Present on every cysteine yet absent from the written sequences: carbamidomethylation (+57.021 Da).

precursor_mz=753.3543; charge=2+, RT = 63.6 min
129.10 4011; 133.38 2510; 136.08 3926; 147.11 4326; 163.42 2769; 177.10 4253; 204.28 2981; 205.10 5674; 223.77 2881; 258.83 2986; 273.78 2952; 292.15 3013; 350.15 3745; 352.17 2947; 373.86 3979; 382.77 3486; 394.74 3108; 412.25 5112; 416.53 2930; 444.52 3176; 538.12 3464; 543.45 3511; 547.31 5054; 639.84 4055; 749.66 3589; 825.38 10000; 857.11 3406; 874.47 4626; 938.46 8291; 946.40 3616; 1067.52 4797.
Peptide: FGFSEIMM(ox)GTLEK
Confidence in the match: 55%
Also possible: FGFSEIM(ox)MGTLEK (40%)
Too few site-determining ions to place the modification firmly.
Protein: DNA-directed RNA polymerase subunit beta (rpoB, P60281)
Location: 243-255
Species: Mycolicibacterium smegmatis
Identified fragments for the leading candidate: 147.11 y1, 547.31 y5, 825.38 y7, 938.46 y8, 1067.52 y9, 205.10 b2, 352.17 b3, 129.10 y1-H2O, 874.47 y8-CH4SO, 177.10 a2

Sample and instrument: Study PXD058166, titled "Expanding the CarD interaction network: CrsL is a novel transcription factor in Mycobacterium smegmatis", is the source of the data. Species of origin: Mycolicibacterium smegmatis. The sample was digested using trypsin. Instrument = Orbitrap Fusion Lumos; fragmentation = HCD.